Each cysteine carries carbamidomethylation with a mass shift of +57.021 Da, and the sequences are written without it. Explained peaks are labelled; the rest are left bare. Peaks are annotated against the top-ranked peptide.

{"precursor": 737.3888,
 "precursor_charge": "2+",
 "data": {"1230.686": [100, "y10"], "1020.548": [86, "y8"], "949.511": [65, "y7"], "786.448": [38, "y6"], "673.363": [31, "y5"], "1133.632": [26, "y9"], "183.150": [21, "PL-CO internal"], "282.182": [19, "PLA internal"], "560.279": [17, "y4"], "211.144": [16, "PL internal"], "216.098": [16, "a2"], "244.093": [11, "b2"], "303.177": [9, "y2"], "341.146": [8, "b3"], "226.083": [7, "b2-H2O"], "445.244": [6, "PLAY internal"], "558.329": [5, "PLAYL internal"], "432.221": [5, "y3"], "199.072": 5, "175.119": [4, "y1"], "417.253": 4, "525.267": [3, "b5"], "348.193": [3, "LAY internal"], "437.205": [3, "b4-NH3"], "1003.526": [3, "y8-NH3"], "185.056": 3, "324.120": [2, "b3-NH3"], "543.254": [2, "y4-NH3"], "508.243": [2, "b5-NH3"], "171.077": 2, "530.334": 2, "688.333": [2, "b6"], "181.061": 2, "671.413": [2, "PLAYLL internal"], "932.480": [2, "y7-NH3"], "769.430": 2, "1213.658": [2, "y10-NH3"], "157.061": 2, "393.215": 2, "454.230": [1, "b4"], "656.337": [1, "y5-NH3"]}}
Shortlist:
#1 NEPLAYLLQEQR (almost certain, 99%)
Modifications: none; Calculated monoisotopic mass: 1472.7623 Da; Explained intensity: 96%; Bond coverage: 10 of 11; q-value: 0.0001; Organism: Trichoplusia ni; Observed mass: 1472.763 Da

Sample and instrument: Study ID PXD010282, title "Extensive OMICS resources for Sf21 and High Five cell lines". Species listed for the study: Spodoptera frugiperda and Trichoplusia ni. Conditions of this sample: strain: High Five; material: cells; extract: tryptic peptides, high pH reversed-phase prefractionated; method: MaxQuant Andromeda peak list, HCD FTMS. Digestion was done with trypsin. The software merged each recognised isotope cluster into one peak at charge 1.